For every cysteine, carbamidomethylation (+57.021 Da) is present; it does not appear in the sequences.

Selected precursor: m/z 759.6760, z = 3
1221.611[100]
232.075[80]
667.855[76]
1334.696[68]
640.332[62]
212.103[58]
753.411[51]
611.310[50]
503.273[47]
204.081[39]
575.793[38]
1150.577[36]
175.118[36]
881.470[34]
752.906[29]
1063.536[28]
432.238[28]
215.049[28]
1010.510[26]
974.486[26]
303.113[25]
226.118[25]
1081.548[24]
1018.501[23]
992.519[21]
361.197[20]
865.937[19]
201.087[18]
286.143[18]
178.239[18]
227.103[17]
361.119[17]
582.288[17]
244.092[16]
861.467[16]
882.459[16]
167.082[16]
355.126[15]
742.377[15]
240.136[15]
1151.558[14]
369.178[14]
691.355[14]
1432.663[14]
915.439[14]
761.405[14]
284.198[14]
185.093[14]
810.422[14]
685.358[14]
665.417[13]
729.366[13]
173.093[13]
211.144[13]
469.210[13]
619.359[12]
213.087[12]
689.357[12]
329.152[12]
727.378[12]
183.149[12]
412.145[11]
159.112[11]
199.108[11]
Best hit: ACAEQDGILAS(+79.97)AEQLHAAWR 99%
Chemical formula: C93H146N29O34PS | Calculated mass: 2276.0045 Da | Matched intensity: 65% | Bonds covered: 12 of 19 | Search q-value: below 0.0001 | Source protein: Hyaluronan and proteoglycan link protein 4 (Hapln4, Q80WM4) | Position in protein: 185-204 | Taxon: Mus musculus
Interpreted peaks:
y_1 +R	175.118
y_2 +W	361.197
y_3 +A	432.238
y_4 +A	503.273
y_5 +H	640.332
y_6 +L	753.411
y_7 +Q	881.470
y_8 +E	1010.510
y_9 +A	1081.548
y_12 +LAS(+79.97)	1432.663
b_2 +AC	232.075
b_3 +A	303.113
y_8-H2O	992.519
y_9-H2O	1063.536
y_10-H3PO4	1150.577
y_10-H3PO4++	575.793
y_11-H3PO4	1221.611
y_11-H3PO4++	611.310
y_12-H3PO4	1334.696
y_12-H3PO4++	667.855
y_14-H3PO4++	752.906
y_15-H3PO4++	810.422
y_18-H3PO4++	974.486
a_2	204.081
int. AE-CO	173.093
int. AE	201.087
int. QD	244.092
int. GIL	284.198
int. CAE	361.119

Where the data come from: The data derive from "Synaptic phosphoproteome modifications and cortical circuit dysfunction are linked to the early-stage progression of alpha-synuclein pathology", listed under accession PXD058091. The sample analysed here came from Mus musculus. Recorded for this sample: strain: C57; material: sensorimotor cortex homogenate; treatment: alpha-synuclein preformed fibrils; time: 3 months post-injection; extract: phosphopeptide enrichment (PolyMAC). Proteins were proteolysed with trypsin. The mass spectrometer used was Orbitrap Fusion Lumos, with HCD as the fragmentation method.